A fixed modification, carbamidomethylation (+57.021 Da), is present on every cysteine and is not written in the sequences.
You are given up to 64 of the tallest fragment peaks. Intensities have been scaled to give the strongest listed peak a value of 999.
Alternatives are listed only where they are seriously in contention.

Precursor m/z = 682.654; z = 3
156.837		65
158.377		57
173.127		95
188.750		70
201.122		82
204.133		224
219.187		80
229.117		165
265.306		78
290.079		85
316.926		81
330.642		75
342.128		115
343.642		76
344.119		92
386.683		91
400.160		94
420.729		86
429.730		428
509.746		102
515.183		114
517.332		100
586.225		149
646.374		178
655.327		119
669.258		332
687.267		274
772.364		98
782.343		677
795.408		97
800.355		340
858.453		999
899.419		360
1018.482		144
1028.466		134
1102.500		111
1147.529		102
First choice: DFHDATIVECPDESLIGK
Estimated probability: 0.99
Mods: only the fixed ones; Calculated monoisotopic mass: 2044.9412 Da; Protein's organism: Mycolicibacterium smegmatis; Measured neutral mass: 2044.940 Da
Assignments: internal SL-28 = 173.127 | internal SL = 201.122 | y2 = 204.133 | internal VE = 229.117 | internal EC = 290.079 | internal PDE = 342.128 | b3 = 400.160 | y8-18^2 = 420.729 | y8^2 = 429.730 | y9^2 = 509.746 | b4 = 515.183 | y5 = 517.332 | b5 = 586.225 | y6 = 646.374 | internal PDESLI = 655.327 | b6-18 = 669.258 | b6 = 687.267 | a7 = 772.364 | b7-18 = 782.343 | b7 = 800.355 | y8 = 858.453 | b8 = 899.419 | y9 = 1018.482 | b9 = 1028.466 | y10 = 1147.529

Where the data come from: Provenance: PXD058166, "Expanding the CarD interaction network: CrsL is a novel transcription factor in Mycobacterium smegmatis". Species sampled: Mycolicibacterium smegmatis. Conditions of this sample: material: cells; genotype: wild type (untagged); time: stationary phase (24 h); medium: Middlebrook 7H9 with 0.2% glycerol and 0.05% Tween 80; extract: anti-FLAG immunoprecipitation eluate. Digestion of the proteins employed trypsin. Precursors were fragmented using HCD; instrument: Orbitrap Fusion Lumos.